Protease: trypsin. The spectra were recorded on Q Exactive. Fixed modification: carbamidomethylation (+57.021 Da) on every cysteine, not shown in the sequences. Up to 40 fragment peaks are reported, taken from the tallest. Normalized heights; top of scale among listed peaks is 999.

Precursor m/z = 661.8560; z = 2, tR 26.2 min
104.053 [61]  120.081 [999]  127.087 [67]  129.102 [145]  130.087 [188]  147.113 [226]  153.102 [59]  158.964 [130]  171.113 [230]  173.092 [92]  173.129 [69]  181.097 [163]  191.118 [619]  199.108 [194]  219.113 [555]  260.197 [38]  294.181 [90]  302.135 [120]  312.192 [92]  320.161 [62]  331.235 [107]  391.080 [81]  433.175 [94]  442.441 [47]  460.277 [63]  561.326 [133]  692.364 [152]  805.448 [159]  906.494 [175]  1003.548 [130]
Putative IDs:
1) FATPTLMTEAIK 99%
Modifications: none; Elemental formula: C60H99N13O18S; Mass error: +1.7 ppm; Share of listed intensity explained: 92%; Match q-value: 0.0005
Annotated peaks:
104.05 → imm(M)
120.08 → imm(F)
129.10 → y1-H2O
130.09 → y1-NH3
147.11 → y1
171.11 → internal TP-CO
173.09 → internal AT
181.10 → internal TP-H2O
191.12 → a2
199.11 → internal TP
219.11 → b2
260.20 → y2
294.18 → internal PTL-H2O
302.14 → internal TEA
312.19 → internal PTL
320.16 → b3
331.24 → y3
433.18 → internal MTEA
460.28 → y4
561.33 → y5
692.36 → y6
805.45 → y7
906.49 → y8
1003.55 → y9